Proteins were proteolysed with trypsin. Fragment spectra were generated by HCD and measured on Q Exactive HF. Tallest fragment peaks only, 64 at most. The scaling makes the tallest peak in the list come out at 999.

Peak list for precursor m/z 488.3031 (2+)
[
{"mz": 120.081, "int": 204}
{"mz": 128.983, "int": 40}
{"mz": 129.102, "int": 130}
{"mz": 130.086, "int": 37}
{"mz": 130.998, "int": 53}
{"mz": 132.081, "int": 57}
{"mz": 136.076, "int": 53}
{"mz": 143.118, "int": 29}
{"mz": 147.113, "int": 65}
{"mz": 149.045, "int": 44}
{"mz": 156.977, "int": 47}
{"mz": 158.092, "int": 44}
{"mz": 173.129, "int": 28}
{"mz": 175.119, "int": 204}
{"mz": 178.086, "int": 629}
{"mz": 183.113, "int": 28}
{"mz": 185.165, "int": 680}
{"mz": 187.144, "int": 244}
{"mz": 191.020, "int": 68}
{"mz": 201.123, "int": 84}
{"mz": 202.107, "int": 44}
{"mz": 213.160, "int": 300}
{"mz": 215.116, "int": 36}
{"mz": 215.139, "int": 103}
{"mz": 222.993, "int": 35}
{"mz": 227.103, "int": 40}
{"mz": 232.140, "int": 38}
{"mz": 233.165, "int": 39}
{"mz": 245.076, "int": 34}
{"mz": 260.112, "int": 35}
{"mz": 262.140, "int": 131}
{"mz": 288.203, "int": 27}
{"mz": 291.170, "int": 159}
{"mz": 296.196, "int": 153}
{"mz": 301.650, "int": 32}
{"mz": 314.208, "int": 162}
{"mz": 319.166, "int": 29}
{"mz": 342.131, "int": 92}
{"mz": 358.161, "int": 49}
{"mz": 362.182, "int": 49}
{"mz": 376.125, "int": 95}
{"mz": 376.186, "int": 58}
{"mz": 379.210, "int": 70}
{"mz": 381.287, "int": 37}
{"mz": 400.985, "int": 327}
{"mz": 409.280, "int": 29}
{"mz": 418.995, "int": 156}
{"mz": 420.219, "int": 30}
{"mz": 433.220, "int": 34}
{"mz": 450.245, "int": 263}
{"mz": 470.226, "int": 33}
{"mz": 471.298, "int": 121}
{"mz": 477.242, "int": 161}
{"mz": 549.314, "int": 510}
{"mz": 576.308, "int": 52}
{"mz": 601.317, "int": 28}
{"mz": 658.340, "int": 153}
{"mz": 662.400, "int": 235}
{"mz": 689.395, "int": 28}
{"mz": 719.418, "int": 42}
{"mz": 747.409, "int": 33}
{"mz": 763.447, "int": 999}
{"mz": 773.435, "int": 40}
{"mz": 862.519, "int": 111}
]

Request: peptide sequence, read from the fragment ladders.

The precursor's neutral mass is 974.592 Da, given m/z 488.3031 and charge 2+.

The y series goes from the C-terminus, and its starting value is water plus a proton (19.018):
y1 175.119: +156.101 = R
y2 232.140: +57.021 = G
y3 379.210: +147.070 = F
y4 450.245: +71.035 = A
y5 549.314: +99.069 = V
y6 662.400: +113.086 = L/I
y7 763.447: +101.047 = T
y8 862.519: +99.072 = V
Spacing between the final y ion and MH+: 113.08 = L/I

Reading the b ions from the N-terminus, with a proton (1.007) as the start:
b2 213.160: +212.153 = possibly L/I + V (order not shown)
b3 314.208: +101.048 = T

matched_peptide = IVTIVAFGR; calculated_mass = 974.591 Da. Note that the steps do not separate L from I.

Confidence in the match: 0.99
Labelled peaks: 175.119 is y1, 232.140 is y2, 379.210 is y3, 450.245 is y4, 549.314 is y5, 662.400 is y6, 763.447 is y7, 862.519 is y8, 213.160 is b2, 314.208 is b3, 158.092 is y1-NH3, 215.116 is y2-NH3, 362.182 is y3-NH3, 433.220 is y4-NH3, 296.196 is b3-H2O, 409.280 is b4-H2O, 185.165 is a2, 173.129 is internal VT-CO, 183.113 is internal VT-H2O, 187.144 is internal TI-CO, 201.123 is internal VT, 215.139 is internal TI, 120.081 is imm. F